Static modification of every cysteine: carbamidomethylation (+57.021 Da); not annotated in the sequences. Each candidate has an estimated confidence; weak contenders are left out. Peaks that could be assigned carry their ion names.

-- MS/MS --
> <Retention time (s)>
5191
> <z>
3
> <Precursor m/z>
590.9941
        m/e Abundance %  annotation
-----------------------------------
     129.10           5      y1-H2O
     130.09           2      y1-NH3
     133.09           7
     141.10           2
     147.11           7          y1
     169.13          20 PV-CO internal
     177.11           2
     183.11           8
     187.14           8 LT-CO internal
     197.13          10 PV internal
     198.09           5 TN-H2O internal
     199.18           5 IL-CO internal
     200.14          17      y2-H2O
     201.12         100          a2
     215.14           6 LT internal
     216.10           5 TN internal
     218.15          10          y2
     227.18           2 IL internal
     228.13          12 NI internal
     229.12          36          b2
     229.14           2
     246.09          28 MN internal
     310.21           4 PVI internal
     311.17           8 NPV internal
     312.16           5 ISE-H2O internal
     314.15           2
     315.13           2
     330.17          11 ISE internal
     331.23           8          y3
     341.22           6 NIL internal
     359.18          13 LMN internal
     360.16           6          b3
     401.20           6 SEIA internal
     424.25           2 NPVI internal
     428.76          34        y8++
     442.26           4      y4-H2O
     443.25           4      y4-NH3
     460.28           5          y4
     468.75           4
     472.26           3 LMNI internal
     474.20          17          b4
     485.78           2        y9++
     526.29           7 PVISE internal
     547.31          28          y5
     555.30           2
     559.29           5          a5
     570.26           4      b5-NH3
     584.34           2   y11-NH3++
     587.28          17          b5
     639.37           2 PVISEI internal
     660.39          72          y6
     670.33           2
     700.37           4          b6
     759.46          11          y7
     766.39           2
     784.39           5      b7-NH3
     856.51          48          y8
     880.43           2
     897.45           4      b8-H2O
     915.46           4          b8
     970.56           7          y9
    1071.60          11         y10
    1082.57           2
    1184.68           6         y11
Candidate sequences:
1) DLMNILTNPVISEIAK: 99%
Formula: C78H135N19O25S
Theoretical neutral mass: 1769.9597 Da
Matched intensity: 94%
Backbone bonds with an ion: 14 of 15
From protein: NADP-dependent oxidoreductase domain-containing protein (PSYICH_LOCUS2771, A0A9P0CIH6)
Residues whose order the peaks leave open: D1-L2

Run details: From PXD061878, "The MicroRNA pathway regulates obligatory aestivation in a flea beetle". The sample analysed here came from Psylliodes chrysocephalus. The proteins were cleaved with trypsin. The instrument in this experiment was Q Exactive; ions were fragmented by HCD.